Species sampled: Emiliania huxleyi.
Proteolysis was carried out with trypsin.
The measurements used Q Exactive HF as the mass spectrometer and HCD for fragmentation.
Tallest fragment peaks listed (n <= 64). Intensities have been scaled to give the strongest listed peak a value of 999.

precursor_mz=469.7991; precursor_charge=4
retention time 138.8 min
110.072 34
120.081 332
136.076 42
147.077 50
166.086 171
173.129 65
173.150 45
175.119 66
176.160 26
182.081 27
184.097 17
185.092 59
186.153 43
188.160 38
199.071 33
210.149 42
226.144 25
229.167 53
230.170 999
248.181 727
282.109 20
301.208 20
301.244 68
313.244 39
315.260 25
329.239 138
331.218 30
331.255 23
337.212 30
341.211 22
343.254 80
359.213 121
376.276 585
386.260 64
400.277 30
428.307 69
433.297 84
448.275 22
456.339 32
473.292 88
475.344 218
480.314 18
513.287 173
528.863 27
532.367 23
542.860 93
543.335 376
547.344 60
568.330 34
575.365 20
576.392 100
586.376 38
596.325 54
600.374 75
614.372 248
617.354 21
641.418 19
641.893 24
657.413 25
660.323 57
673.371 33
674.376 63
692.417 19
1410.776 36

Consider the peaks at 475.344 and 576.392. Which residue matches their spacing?
The gap equals 101.048 and corresponds to threonine (T), which has a residue mass of 101.048.

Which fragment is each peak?
ion	m/z
y1 +K(tmt)	376.28
y2 +V	475.34
y3 +T	576.39
y6++ +K(tmt)DT	575.37
b1 +(tmt)-V	329.24
b2 +V	428.31
b3 +D	543.34
b4 +A	614.37
b6++ +LK(tmt)	542.86
b7++ +D	600.37
b8-H2O++	641.89
b9-H2O++	692.42
a1	301.24
a4	586.38
int DALK(tmt)	657.41
cleaved tag	230.17

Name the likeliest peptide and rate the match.
(tmt)-VVDALK(tmt)DTTVK(tmt), probability 0.99

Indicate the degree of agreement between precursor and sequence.
Error +1.2 ppm vs. calculated m/z 469.7985.